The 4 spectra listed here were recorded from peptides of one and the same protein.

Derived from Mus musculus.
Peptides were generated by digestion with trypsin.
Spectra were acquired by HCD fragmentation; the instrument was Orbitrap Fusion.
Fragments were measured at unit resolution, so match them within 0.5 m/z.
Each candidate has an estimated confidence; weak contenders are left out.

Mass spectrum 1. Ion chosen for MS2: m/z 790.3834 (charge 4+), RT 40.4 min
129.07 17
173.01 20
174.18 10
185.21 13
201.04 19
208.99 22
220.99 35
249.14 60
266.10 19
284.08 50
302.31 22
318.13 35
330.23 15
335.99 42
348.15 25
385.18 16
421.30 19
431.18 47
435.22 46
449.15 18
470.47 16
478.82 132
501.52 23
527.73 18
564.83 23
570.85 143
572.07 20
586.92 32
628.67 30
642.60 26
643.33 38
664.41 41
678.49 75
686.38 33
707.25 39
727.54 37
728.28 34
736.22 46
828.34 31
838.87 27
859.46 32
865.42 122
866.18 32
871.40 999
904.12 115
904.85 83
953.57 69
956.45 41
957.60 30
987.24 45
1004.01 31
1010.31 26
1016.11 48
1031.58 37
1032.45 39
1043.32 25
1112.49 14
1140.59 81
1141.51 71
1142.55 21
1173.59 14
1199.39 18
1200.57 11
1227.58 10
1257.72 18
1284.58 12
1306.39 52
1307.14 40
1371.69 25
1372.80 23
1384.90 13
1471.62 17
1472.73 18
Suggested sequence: LSTFVPYQDRGGQEPAGAGSPSPPEDRNTK
Assignment confidence: confident
Fragment matches: b3-H2O at 284.08 | b3 at 302.31 | b4-H2O at 431.18 | y8 2+ at 478.82 | y17 3+ or y10 2+ at 570.85 | y13 2+ at 678.49 | y7 at 859.46 | y25 3+ at 871.40 | y26 3+ at 904.12 | y8 at 956.45 | y8 M+1 at 957.60 | y9 at 1043.32 | y10 at 1140.59 | y10 M+1 at 1141.51 | y25 2+ at 1306.39

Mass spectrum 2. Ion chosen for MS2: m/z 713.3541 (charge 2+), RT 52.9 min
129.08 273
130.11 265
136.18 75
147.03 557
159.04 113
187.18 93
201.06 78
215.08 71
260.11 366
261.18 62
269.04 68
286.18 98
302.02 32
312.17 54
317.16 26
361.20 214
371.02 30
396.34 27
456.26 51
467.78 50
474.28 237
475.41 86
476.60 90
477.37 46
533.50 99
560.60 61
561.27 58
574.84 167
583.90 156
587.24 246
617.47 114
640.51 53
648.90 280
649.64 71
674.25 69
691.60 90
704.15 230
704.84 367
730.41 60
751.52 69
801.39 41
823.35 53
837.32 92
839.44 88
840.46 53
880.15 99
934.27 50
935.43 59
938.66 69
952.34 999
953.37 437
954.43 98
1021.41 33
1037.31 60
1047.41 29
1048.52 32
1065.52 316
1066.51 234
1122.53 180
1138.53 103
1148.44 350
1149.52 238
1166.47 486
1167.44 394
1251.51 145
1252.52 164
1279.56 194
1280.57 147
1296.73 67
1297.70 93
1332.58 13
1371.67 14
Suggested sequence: ERWDSYDLTIK
Assignment confidence: confident
Fragment matches: y1-H2O at 129.08 | Y immonium at 136.18 | y1 at 147.03 | W immonium at 159.04 | y2 at 260.11 | b2-NH3 at 269.04 | b2 at 286.18 | y3 at 361.20 | y4-H2O at 456.26 | y4 at 474.28 | y4 M+1 at 475.41 | b9 2+ at 583.90 | b4 at 587.24 | y10 2+ at 648.90 | b5 at 674.25 | prec-H2O 2+ at 704.15 | b6 at 837.32 | y7 at 839.44 | y7 M+1 at 840.46 | b7-H2O at 934.27 | b7-NH3 at 935.43 | b7 at 952.34 | b7 M+1 at 953.37 | y8 at 954.43 | b8-H2O at 1047.41 | b8-NH3 at 1048.52 | b8 at 1065.52 | b8 M+1 at 1066.51 | y9-H2O at 1122.53 | b9-H2O at 1148.44 | b9-H2O M+1 at 1149.52 | b9 at 1166.47 | b9 M+1 at 1167.44 | b10 at 1279.56 | b10 M+1 at 1280.57 | y10 at 1296.73

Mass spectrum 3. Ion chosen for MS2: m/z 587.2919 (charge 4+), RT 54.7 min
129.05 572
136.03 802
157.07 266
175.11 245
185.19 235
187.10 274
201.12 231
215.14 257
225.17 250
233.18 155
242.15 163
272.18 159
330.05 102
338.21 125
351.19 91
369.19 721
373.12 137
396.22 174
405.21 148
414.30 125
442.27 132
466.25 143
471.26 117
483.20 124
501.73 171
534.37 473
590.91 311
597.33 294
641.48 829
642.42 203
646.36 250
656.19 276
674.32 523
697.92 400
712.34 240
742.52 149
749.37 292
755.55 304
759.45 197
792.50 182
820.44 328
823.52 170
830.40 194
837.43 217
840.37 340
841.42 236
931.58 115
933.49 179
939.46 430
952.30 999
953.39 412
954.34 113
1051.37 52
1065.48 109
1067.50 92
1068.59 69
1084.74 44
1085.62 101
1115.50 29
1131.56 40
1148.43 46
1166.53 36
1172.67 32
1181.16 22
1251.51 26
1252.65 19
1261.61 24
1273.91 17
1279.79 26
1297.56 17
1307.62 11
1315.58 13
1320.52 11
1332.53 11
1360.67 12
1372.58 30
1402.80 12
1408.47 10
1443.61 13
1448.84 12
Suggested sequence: ERWDSYDLTIKVQDGGNPPR
Assignment confidence: confident
Fragment matches: Y immonium at 136.03 | y1-H2O at 157.07 | y1 at 175.11 | y3 2+ at 185.19 | y4 2+ at 242.15 | y2 at 272.18 | y3-H2O at 351.19 | y3 at 369.19 | y4-NH3 at 466.25 | y4 at 483.20 | y10 2+ at 534.37 | y11 2+ at 590.91 | y6 at 597.33 | y12 2+ at 641.48 | b5-H2O at 656.19 | b5 at 674.32 | y13 2+ at 697.92 | y7 at 712.34 | y14 2+ at 755.55 | b6 or y15 2+ at 837.43 | y8 at 840.37 | y8 M+1 at 841.42 | y9 at 939.46 | b7 at 952.30 | b7 M+1 at 953.39 | b8 at 1065.48 | y10 at 1067.50 | y10 M+1 at 1068.59 | b9-H2O at 1148.43 | b9 at 1166.53 | b10-H2O at 1261.61

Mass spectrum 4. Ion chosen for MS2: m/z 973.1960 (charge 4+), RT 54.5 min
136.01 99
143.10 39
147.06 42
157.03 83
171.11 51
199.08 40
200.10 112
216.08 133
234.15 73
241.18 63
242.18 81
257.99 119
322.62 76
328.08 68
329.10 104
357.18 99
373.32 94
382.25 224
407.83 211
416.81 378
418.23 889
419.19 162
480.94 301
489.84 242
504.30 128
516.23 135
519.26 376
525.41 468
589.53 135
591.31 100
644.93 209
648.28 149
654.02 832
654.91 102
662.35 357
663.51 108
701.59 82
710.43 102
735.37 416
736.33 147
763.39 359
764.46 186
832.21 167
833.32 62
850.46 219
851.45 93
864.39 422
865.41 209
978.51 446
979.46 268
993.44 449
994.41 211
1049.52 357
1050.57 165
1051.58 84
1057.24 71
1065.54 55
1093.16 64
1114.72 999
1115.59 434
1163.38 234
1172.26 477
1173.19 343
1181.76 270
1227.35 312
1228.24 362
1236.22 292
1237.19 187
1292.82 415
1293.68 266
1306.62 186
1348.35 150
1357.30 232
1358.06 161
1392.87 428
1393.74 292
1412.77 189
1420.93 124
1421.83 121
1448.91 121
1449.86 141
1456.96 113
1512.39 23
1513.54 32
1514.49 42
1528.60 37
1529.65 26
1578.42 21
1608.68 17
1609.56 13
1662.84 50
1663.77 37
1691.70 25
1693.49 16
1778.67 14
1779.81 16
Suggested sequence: RVTFSATSQAQELQDPSQHSYYDSGLEESETPSSK
Assignment confidence: confident
Fragment matches: Y immonium at 136.01 | y1 at 147.06 | y2-H2O at 216.08 | y2 at 234.15 | b3 at 357.18 | b7 2+ at 382.25 | y4 at 418.23 | y4 M+1 at 419.19 | b9 2+ at 489.84 | b4 at 504.30 | y5 at 519.26 | b10 2+ at 525.41 | b11 2+ at 589.53 | b5 at 591.31 | y6 at 648.28 | b12 2+ at 654.02 | b6 at 662.35 | b6 M+1 at 663.51 | b13 2+ at 710.43 | y7 at 735.37 | y7 M+1 at 736.33 | b7 at 763.39 | b7 M+1 at 764.46 | b15 2+ at 832.21 | b8 at 850.46 | b8 M+1 at 851.45 | y8 at 864.39 | y8 M+1 at 865.41 | b9 at 978.51 | b9 M+1 at 979.46 | y9 at 993.44 | y9 M+1 at 994.41 | b10 at 1049.52 | b10 M+1 at 1050.57 | y20 2+ at 1114.72 | y21 2+ at 1172.26 | b21 2+ at 1181.76 | y22 2+ at 1236.22 | y23 2+ at 1292.82 | b12 at 1306.62 | y24 2+ at 1357.30 | b25 2+ at 1392.87 | y25 2+ at 1420.93 | y26 2+ at 1456.96 | b27 2+ at 1513.54 | y14 at 1528.60 | y14 M+1 at 1529.65 | b28 2+ at 1578.42 | b15 at 1662.84 | b15 M+1 at 1663.77 | y15 at 1691.70 | y16 at 1778.67 | y16 M+1 at 1779.81

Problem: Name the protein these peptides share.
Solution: Protocadherin 1 (Pcdh1, F7BJK1).

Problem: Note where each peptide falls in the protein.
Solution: ERWDSYDLTIK (80-90), ERWDSYDLTIKVQDGGNPPR (80-99), RVTFSATSQAQELQDPSQHSYYDSGLEESETPSSK (877-911), LSTFVPYQDRGGQEPAGAGSPSPPEDRNTK (991-1020).

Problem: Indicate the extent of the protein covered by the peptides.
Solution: 85 of 1077 residues; coverage 8%.